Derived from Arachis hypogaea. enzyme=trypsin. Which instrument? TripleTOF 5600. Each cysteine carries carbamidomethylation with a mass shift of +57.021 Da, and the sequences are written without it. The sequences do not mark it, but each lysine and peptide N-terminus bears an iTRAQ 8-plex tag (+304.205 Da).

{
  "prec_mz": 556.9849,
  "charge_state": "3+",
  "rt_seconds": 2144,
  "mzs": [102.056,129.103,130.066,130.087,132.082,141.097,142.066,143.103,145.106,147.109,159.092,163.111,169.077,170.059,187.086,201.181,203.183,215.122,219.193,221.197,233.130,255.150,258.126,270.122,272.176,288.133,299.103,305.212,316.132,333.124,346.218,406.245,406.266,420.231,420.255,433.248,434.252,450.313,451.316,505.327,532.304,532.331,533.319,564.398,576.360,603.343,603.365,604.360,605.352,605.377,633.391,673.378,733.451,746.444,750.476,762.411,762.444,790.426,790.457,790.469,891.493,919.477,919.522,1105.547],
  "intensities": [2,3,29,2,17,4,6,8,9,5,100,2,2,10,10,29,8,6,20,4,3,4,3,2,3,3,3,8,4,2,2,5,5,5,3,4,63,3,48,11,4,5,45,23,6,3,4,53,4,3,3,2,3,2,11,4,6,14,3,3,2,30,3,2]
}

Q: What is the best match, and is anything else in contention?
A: EVAWEWLK 99%

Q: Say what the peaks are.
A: 159.092 imm(W) | 305.212 tag ion | 434.252 b1 | 451.316 y1 | 505.327 a2 | 533.319 b2 | 564.398 y2 | 576.360 a3 | 604.360 b3 | 733.451 y3-NH3 | 750.476 y3 | 919.477 b5 | 1105.547 b6

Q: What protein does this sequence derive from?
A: Aminopeptidase (Ahy_A07g033251, A0A445C8Y0), residues 807 to 814.

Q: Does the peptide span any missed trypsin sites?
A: Missed sites: 0.

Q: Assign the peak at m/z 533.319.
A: The signal at m/z 533.319 corresponds to b2, namely the first 2 residues (EV), charge 1+.

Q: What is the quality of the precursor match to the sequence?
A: The error is -10.0 ppm, given a calculated m/z of 556.9905.